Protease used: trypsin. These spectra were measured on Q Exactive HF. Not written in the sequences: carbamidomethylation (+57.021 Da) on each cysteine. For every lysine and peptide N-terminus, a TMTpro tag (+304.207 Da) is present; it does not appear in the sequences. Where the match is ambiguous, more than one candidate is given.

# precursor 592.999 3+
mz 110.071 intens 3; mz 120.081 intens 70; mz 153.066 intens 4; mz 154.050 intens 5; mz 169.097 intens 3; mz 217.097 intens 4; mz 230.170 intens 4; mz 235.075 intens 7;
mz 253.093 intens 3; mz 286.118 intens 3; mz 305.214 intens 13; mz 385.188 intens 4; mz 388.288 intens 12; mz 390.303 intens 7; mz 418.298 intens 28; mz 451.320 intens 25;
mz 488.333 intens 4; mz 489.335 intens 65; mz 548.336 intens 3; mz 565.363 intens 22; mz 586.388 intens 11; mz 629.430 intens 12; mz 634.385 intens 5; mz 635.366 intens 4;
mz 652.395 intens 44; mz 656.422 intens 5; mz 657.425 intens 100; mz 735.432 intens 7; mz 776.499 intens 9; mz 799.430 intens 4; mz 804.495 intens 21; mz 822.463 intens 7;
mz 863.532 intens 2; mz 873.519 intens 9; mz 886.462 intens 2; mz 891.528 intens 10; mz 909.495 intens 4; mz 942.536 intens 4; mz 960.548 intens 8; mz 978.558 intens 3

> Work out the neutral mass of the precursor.
The neutral mass is 1775.975 Da, from (m/z − 1.00728) × 3.

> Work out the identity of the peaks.
451.320 -> y1+; 565.363 -> y2+; 652.395 -> y3+; 799.430 -> y4+; 886.462 -> y5+; 418.298 -> b1+; 489.335 -> b2+; 586.388 -> b3+; 657.425 -> b4+; 804.495 -> b5+; 891.528 -> b6+; 978.558 -> b7+; 548.336 -> y2-NH3+; 634.385 -> y3-H2O+; 635.366 -> y3-NH3+; 735.432 -> y4-CH4SO+; 822.463 -> y5-CH4SO+; 909.495 -> y6-CH4SO+; 873.519 -> b6-H2O+; 960.548 -> b7-H2O+; 390.303 -> a1+; 629.430 -> a4+; 776.499 -> a5+; 863.532 -> a6+; 169.097 -> internal AP; 235.075 -> internal SM[Oxidation]; 120.081 -> Imm-F; 305.214 -> tag ion

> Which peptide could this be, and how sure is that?
1. IAPAFSSM[Oxidation]SNK (99%)